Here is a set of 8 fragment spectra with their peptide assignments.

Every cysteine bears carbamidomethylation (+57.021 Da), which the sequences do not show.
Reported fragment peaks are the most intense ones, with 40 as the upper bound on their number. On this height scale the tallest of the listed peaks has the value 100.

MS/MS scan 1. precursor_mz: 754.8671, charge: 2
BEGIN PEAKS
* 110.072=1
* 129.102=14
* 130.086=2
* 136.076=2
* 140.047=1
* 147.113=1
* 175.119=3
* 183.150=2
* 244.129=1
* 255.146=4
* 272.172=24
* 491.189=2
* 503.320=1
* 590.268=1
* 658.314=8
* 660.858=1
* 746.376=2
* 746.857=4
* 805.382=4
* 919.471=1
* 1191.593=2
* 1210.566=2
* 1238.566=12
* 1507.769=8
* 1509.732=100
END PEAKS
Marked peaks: y1-H2O = 129.102, y1-NH3 = 130.086, y1 = 147.113, b4 = 491.189, y6 = 658.314, y7 = 805.382
Sequence: SCKDVIFPGNNEK with an M+1 precursor
Certainty: strong
Modifications: only the fixed ones; Bonds covered: 4 of 12; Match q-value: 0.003; Protein match: SSD domain-containing protein (NEMVEDRAFT_v1g99833, A7S0G1); Measured neutral mass: 1507.720 Da (M+1 peak)

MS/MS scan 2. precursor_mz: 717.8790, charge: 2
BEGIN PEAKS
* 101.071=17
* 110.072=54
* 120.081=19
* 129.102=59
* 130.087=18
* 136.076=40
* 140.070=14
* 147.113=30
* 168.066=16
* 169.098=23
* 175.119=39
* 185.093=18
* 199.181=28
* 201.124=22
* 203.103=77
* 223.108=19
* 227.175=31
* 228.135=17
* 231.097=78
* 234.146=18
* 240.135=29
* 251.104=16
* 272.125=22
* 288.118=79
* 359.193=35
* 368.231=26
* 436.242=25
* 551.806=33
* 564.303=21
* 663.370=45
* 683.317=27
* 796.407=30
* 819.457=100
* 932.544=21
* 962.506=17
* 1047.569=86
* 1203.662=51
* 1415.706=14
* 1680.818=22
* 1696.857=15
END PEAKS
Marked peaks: immonium Q = 101.071, y1-H2O = 129.102, y1-NH3 = 130.087, y1 = 147.113, a2 = 203.103, int VQ = 228.135, b2 = 231.097, y2 = 234.146, int GVD = 272.125, b3 = 288.118, y4 = 436.242, y5 = 564.303, y6 = 663.370, y8 = 819.457, y9 = 932.544, y10 = 1047.569, y12 = 1203.662
Sequence: TEGVDLGVVQTTSK with an M+1 precursor
Certainty: very strong
Modifications: none; Bonds covered: 10 of 13; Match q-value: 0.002; Protein match: Signal transducing adapter molecule 1 (NEMVEDRAFT_v1g239962, A7RQF8); Measured neutral mass: 1433.743 Da (M+1 peak)

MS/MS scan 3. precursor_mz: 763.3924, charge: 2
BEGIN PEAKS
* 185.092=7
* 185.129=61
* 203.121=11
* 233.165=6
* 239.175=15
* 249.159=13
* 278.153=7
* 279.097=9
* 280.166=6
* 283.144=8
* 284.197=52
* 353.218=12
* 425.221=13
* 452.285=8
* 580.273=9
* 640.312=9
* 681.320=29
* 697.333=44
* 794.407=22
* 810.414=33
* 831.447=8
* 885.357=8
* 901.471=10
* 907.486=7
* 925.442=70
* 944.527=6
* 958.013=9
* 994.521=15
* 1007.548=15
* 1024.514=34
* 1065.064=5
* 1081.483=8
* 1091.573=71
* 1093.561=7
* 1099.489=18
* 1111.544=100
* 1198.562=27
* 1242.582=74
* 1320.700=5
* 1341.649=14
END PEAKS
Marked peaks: b2 = 185.129, y2 = 278.153, b3 = 284.197, y3 = 425.221, y5 = 640.312, y6 = 697.333, y7 = 810.414, y8 = 925.442, y9 = 1024.514, y10 = 1111.544, y11 = 1242.582, y12 = 1341.649
Sequence: LAVMSVDLGSQFMK
Certainty: very strong
Modifications: none; Bonds covered: 10 of 13; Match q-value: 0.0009; Protein match: Hypoxia up-regulated protein 1 (NEMVEDRAFT_v1g172038, A7SM46); Measured neutral mass: 1524.770 Da

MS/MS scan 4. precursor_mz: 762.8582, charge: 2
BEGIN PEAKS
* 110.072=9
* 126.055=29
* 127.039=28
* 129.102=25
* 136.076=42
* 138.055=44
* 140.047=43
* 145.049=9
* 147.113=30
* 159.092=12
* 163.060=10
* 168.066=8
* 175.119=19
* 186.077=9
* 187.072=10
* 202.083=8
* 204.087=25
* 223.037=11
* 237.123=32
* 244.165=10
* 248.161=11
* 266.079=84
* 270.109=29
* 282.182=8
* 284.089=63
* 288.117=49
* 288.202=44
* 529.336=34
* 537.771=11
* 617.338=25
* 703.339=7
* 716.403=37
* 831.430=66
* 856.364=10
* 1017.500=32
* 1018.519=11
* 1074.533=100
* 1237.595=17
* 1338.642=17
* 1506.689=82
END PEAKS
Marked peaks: y1-H2O = 129.102, immonium Y = 136.076, y1 = 147.113, immonium W = 159.092, b2 = 187.072, b3-H2O = 270.109, b3 = 288.117, y9++ = 537.771, y5 = 617.338, y6 = 716.403, y7 = 831.430, y8 = 1017.500, y9 = 1074.533, y10 = 1237.595, y11 = 1338.642
Sequence: ADTYGWDVNEARK
Certainty: very strong
Modifications: none; Bonds covered: 8 of 12; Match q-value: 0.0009; Measured neutral mass: 1523.702 Da

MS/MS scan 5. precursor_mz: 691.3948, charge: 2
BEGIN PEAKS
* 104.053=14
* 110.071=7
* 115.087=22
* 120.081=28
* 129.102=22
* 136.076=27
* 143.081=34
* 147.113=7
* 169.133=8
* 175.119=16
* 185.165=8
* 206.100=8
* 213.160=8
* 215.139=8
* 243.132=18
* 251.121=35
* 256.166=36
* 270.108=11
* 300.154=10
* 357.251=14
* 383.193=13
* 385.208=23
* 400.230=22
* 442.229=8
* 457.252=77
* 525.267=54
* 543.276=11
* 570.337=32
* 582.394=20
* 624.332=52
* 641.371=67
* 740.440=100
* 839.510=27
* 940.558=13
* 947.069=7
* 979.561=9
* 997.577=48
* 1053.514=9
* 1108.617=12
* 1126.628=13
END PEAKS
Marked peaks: a1 = 115.087, b1 = 143.081, y1 = 175.119, int LE-CO = 215.139, int LE = 243.132, b2 = 256.166, int LEG = 300.154, b3 = 385.208, y4 = 400.230, b4 = 442.229, y5 = 457.252, b5-H2O = 525.267, b5 = 543.276, y6 = 570.337, b6-H2O = 624.332, y7 = 641.371, y8 = 740.440, y9 = 839.510, y10 = 940.558, y11-H2O = 979.561, y11 = 997.577, y12-H2O = 1108.617, y12 = 1126.628
Sequence: (+43.01)-VLEGTVVAIGPGAR
Certainty: strong
Modifications: carbamylation on the N-terminus; Bonds covered: 11 of 13; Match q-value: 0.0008; Protein match: 10 kDa heat shock protein, mitochondrial (NEMVEDRAFT_v1g178050, A7RHS8); Measured neutral mass: 1380.775 Da

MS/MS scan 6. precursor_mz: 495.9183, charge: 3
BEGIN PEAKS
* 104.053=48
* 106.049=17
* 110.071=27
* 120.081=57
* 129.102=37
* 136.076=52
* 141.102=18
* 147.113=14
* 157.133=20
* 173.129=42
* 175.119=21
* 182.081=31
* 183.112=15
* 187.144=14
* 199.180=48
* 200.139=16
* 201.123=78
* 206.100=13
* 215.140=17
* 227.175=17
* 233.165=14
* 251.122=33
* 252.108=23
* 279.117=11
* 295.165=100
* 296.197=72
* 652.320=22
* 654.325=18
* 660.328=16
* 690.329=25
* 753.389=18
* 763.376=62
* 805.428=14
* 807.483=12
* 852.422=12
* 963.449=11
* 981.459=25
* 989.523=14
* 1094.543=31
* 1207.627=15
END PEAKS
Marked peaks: immonium M = 104.053, immonium F = 120.081, immonium Y = 136.076, y1 = 175.119, a2 = 251.122, b2 = 279.117, y6 = 852.422, y7-H2O = 963.449, y7 = 981.459, y8 = 1094.543, y9 = 1207.627
Sequence: MFILEQEEYKR
Certainty: strong
Modifications: none; Bonds covered: 5 of 10; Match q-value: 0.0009; Protein match: Uncharacterized protein (NEMVEDRAFT_v1g93924, A7RUG0); Measured neutral mass: 1484.733 Da

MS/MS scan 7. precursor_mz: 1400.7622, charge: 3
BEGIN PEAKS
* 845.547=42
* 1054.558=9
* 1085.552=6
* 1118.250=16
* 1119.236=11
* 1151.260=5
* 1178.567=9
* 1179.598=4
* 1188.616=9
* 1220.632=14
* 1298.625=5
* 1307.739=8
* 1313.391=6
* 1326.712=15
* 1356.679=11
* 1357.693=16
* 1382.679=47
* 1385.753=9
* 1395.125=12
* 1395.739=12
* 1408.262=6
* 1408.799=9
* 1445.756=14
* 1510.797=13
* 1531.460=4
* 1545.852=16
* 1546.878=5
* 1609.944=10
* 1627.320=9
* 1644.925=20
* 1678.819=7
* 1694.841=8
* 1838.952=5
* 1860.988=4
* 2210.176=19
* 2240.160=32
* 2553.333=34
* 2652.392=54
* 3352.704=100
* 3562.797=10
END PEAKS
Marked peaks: y7 = 845.547, b19-NH3++ = 1054.558, b10 = 1178.567, b22++ = 1220.632, y11 = 1307.739, b24++ = 1326.712, y12 = 1408.799, b26++ = 1445.756, y13 = 1545.852, b29++ = 1627.320, y14 = 1644.925, y19 = 2210.176, b20 = 2240.160, b23 = 2553.333, b24 = 2652.392, b30 = 3352.704, b32 = 3562.797
Sequence: VVDRPGYYVEPTIVTGLKHDAEIVHTESFVPILYVLK with an M+3 precursor
Certainty: strong
Modifications: none; Bonds covered: 11 of 36; Measured neutral mass: 4199.265 Da (M+3 peak)

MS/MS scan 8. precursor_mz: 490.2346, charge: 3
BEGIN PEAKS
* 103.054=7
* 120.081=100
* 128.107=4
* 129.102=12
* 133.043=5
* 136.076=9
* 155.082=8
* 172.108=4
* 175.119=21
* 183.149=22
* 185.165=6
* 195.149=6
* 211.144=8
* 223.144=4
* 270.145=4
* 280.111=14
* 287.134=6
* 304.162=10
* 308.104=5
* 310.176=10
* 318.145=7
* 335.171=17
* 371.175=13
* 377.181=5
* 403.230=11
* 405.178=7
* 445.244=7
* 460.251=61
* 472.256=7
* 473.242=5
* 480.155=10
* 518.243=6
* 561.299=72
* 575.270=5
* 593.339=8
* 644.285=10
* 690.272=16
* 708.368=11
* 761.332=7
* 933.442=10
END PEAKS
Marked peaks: immonium F = 120.081, immonium C(cam) = 133.043, y1 = 175.119, a2 = 183.149, b2 = 211.144, int CF-CO = 280.111, y2-NH3 = 287.134, y2 = 304.162, int CF = 308.104, b3 = 371.175, int AFTG = 377.181, y3 = 403.230, y4 = 460.251, int CFGD = 480.155, b4 = 518.243, y5 = 561.299, b5 = 575.270, y6 = 708.368, b7 = 761.332, y9-H2O = 933.442
Sequence: PICFGDAFTGVER
Certainty: very strong
Modifications: only the fixed ones; Bonds covered: 10 of 12; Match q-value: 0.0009; Protein match: Vitellogenin (NEMVEDRAFT_v1g205229, A7S177); Measured neutral mass: 1467.682 Da

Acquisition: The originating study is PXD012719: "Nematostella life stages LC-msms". Sample from Nematostella vectensis. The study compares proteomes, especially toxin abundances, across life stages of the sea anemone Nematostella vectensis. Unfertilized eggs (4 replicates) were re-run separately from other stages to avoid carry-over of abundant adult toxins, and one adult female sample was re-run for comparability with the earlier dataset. Digestion: trypsin. The peptides were measured on Q Exactive. Processing: isotope clusters collapsed and converted to charge 1; other peaks left as measured.